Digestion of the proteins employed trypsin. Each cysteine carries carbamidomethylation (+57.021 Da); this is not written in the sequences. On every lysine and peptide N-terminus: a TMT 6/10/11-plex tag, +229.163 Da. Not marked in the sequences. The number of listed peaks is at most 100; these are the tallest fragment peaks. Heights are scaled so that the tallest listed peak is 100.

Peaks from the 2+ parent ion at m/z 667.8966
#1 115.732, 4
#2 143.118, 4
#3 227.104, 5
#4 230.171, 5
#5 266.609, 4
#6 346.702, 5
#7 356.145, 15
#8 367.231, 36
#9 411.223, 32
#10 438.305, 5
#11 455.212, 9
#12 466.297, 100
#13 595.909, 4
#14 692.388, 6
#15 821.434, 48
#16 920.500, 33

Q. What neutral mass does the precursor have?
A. From (m/z − 1.00728) × 2 we get 1333.779 Da.

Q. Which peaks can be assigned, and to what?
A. 367.231 b1 +H, 466.297 b2 +V, 692.388 b4 +PE, 821.434 b5 +E, 411.223 b5(2+), 920.500 b6 +V, 438.305 a2, 227.104 internal PE, 356.145 internal PEE, 455.212 internal VPEE, 230.171 intact tag

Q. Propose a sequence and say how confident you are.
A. HVPEEVLAVL
How sure: 0.98

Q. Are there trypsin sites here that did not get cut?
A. No missed sites.

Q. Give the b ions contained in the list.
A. b1, b2, b4, b5 and b6.

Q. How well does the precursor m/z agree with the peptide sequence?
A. Expected m/z 667.8977; deviation -1.6 ppm.

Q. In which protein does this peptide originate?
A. Bleomycin hydrolase (BLMH, Q13867), residues 428 to 437.